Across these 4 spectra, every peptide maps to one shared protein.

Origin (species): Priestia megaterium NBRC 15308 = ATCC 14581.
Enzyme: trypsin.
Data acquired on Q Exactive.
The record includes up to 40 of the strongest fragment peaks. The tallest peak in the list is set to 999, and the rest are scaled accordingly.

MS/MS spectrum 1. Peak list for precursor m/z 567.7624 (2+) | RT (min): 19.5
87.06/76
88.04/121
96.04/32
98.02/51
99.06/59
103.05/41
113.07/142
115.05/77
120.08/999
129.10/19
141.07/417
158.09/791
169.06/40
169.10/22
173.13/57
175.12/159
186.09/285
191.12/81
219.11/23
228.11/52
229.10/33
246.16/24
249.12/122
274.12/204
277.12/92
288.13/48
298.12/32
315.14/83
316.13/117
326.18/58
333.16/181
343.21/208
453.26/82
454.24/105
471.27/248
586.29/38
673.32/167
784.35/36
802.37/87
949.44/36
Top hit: NAFESDQPAR - 99%
Matched peaks:
87.06/76 [a1]
88.04/121 [imm D]
96.04/32 [?]
98.02/51 [?]
99.06/59 [?]
103.05/41 [?]
113.07/142 [?]
115.05/77 [?]
120.08/999 [imm F]
129.10/19 [?]
141.07/417 [?]
158.09/791 [a2]
169.06/40 [b2-NH3]
169.10/22 [int(PA)]
173.13/57 [?]
175.12/159 [y1]
186.09/285 [b2]
191.12/81 [int(AF-CO)]
219.11/23 [int(AF)]
228.11/52 [?]
229.10/33 [?]
246.16/24 [y2]
249.12/122 [int(FE-CO)]
274.12/204 [?]
277.12/92 [int(FE)]
288.13/48 [?]
298.12/32 [?]
315.14/83 [b3-H2O]
316.13/117 [b3-NH3]
326.18/58 [y3-NH3]
333.16/181 [b3]
343.21/208 [y3]
453.26/82 [y4-H2O]
454.24/105 [y4-NH3]
471.27/248 [y4]
586.29/38 [y5]
673.32/167 [y6]
784.35/36 [y7-H2O]
802.37/87 [y7]
949.44/36 [y8]

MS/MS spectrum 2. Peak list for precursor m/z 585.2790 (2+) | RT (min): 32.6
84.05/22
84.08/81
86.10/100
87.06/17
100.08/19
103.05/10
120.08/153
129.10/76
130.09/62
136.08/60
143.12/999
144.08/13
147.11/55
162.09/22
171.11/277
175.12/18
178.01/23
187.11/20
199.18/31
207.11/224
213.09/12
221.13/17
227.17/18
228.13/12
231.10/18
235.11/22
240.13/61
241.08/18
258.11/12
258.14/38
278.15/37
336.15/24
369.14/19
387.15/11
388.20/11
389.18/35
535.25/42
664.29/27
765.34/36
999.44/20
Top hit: AVSFTEEQMK - 99%
Matched peaks:
84.05/22 [imm E-H2O]
84.08/81 [imm K-NH3]
86.10/100 [?]
87.06/17 [?]
100.08/19 [?]
103.05/10 [?]
120.08/153 [imm F]
129.10/76 [y1-H2O]
130.09/62 [y1-NH3]
136.08/60 [?]
143.12/999 [a2]
144.08/13 [?]
147.11/55 [y1]
162.09/22 [?]
171.11/277 [b2]
175.12/18 [?]
178.01/23 [?]
187.11/20 [int(VS)]
199.18/31 [?]
207.11/224 [int(SF-CO)]
213.09/12 [int(TE-H2O)]
221.13/17 [?]
227.17/18 [?]
228.13/12 [?]
231.10/18 [int(TE)]
235.11/22 [int(SF)]
240.13/61 [b3-H2O]
241.08/18 [?]
258.11/12 [int(EQ)]
258.14/38 [b3]
278.15/37 [y2]
336.15/24 [int(SFT)]
369.14/19 [int(EEQ-H2O)]
387.15/11 [int(EEQ)]
388.20/11 [y3-H2O]
389.18/35 [y3-NH3]
535.25/42 [y4]
664.29/27 [y5]
765.34/36 [y6]
999.44/20 [y8]

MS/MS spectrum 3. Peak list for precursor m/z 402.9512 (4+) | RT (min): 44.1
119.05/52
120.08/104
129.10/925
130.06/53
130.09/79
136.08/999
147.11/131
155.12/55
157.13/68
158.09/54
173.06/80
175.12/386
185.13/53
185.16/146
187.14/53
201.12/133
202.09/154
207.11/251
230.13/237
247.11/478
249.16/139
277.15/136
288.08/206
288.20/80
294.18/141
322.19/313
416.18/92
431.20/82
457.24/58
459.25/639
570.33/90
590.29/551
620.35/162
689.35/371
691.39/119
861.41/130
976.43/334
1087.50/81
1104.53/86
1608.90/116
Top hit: EYIVKDGDVMHFR - 99%
Matched peaks:
119.05/52 [?]
120.08/104 [imm F]
129.10/925 [?]
130.06/53 [?]
130.09/79 [?]
136.08/999 [imm Y]
147.11/131 [?]
155.12/55 [?]
157.13/68 [?]
158.09/54 [y1-NH3]
173.06/80 [int(DG)]
175.12/386 [y1]
185.13/53 [?]
185.16/146 [?]
187.14/53 [?]
201.12/133 [?]
202.09/154 [?]
207.11/251 [?]
230.13/237 [y3²⁺]
247.11/478 [?]
249.16/139 [int(YI-CO)]
277.15/136 [int(YI)]
288.08/206 [int(DGD)]
288.20/80 [?]
294.18/141 [?]
322.19/313 [y2]
416.18/92 [int(MHF)]
431.20/82 [y7²⁺]
457.24/58 [?]
459.25/639 [y3]
570.33/90 [?]
590.29/551 [y4]
620.35/162 [?]
689.35/371 [y5]
691.39/119 [?]
861.41/130 [y7]
976.43/334 [y8]
1087.50/81 [y9-NH3]
1104.53/86 [y9]
1608.90/116 [?]

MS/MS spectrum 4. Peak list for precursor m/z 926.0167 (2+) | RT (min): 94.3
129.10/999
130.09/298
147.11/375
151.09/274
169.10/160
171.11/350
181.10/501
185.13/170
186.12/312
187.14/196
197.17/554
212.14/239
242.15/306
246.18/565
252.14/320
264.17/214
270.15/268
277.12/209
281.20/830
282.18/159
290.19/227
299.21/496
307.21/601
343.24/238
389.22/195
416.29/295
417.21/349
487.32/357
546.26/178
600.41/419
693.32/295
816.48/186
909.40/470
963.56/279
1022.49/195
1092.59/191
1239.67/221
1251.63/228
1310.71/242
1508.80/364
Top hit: KTIPTAFEFTDIAGIVK - 99%
Matched peaks:
129.10/999 [y1-H2O]
130.09/298 [y1-NH3]
147.11/375 [y1]
151.09/274 [?]
169.10/160 [?]
171.11/350 [?]
181.10/501 [?]
185.13/170 [?]
186.12/312 [?]
187.14/196 [?]
197.17/554 [?]
212.14/239 [b2-H2O]
242.15/306 [int(IAG)]
246.18/565 [y2]
252.14/320 [int(PTA-H2O)]
264.17/214 [?]
270.15/268 [int(PTA)]
277.12/209 [?]
281.20/830 [?]
282.18/159 [?]
290.19/227 [?]
299.21/496 [?]
307.21/601 [?]
343.24/238 [b3]
389.22/195 [?]
416.29/295 [y4]
417.21/349 [int(PTAF)]
487.32/357 [y5]
546.26/178 [?]
600.41/419 [y6]
693.32/295 [int(PTAFEF)]
816.48/186 [y8]
909.40/470 [?]
963.56/279 [y9]
1022.49/195 [?]
1092.59/191 [y10]
1239.67/221 [y11]
1251.63/228 [b11]
1310.71/242 [y12]
1508.80/364 [y14]

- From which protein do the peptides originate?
  Ribosome-binding ATPase YchF (ychF, A0A0B6ALM3).

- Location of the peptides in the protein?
  KTIPTAFEFTDIAGIVK (62-78), NAFESDQPAR (170-179), AVSFTEEQMK (180-189), EYIVKDGDVMHFR (351-363).

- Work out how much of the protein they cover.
  Out of 366 residues, 50; that is 14%.